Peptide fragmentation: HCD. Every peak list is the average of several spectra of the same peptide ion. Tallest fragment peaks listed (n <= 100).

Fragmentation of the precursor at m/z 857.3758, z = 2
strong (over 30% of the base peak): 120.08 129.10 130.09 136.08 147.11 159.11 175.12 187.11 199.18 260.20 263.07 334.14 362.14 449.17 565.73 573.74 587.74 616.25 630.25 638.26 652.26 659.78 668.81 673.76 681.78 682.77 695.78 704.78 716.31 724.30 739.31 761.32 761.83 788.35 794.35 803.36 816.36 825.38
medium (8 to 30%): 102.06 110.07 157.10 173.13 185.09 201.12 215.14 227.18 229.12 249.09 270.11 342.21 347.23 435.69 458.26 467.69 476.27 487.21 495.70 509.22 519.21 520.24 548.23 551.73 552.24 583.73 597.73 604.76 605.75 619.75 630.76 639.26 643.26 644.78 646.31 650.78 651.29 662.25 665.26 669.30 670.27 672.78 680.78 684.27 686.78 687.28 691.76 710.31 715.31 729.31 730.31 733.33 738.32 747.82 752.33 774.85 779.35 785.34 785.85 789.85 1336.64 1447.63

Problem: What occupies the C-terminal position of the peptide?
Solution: Residue: lysine (K).

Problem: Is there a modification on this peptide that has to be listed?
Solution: Yep: oxidation on M1 and a potassium ion in place of a proton on E10.

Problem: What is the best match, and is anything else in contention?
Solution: M(ox)TESFAQLFEESLK plus a potassium ion in place of a proton (+37.956 Da), site not determined, high, 99%

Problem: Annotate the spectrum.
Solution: y1 at 147.11, y2 at 260.20, y3 at 347.23, y4 at 476.27, y11 at 1336.64, y11++ at 668.81, y12++ at 733.33, b2 at 249.09, y1-H2O at 129.10, y1-NH3 at 130.09, y4-H2O at 458.26, y13-H2O++ at 774.85, b2-CH4SO at 185.09, b5-CH4SO at 548.23, b6-H2O at 665.26, p-CH4SO++ at 825.38, E immonium at 102.06, F immonium at 120.08